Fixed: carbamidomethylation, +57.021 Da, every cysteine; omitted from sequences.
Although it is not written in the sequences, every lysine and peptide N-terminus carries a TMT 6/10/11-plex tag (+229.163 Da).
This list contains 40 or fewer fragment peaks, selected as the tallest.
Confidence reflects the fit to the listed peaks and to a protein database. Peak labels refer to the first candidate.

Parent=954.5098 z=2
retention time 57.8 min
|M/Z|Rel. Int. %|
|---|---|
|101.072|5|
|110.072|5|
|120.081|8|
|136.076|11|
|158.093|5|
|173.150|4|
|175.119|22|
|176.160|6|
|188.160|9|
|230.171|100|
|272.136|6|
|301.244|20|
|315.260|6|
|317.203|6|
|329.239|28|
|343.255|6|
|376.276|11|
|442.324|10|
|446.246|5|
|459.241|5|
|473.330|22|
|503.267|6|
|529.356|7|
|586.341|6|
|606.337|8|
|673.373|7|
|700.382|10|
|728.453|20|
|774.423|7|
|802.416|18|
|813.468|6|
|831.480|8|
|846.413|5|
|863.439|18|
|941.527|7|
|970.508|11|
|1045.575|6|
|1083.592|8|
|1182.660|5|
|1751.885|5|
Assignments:
* 175.119 = y1 +R
* 606.337 = y5
* 863.439 = y7 +QE
* 329.239 = b1 +V
* 442.324 = b2 +I
* 529.356 = b3 +S
* 831.480 = b6 +SSQ
* 1045.575 = b8 +VD
* 158.093 = y1-NH3
* 272.136 = y2-NH3
* 846.413 = y7-NH3
* 813.468 = b6-H2O
* 301.244 = a1
* 101.072 = imm. Q
* 120.081 = imm. F
* 230.171 = whole tag
Call: VISSSQVDQEIGFNR [99%]
PTMs: only the fixed ones; Theoretical neutral mass: 1906.9951 Da; Matched intensity: 56%; Cleavages seen: 7 of 14; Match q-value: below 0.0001; From protein: E3 ubiquitin-protein ligase Praja-2 (Pja2, Q80U04); Residues: 318-332; Protein's organism: Mus musculus; Neutral mass: 1907.005 Da; Stretches of unproven order: S4-Q6, V7-D8, Q9-E10, I11-N14

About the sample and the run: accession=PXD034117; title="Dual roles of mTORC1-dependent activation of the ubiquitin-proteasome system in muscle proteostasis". Taxonomy: Mus musculus. Gastrocnemius or tibialis anterior lysed in SDC, trypsin digested, TMT 10-plex labeled, high-pH fractionated into 12 fractions; nanoLC (EASY-nLC 1000, C18, 90 min gradient) on Q Exactive HF, HCD. The sample: material: skeletal muscle. The digest was prepared with trypsin. Measurements were performed with Q Exactive HF as the instrument.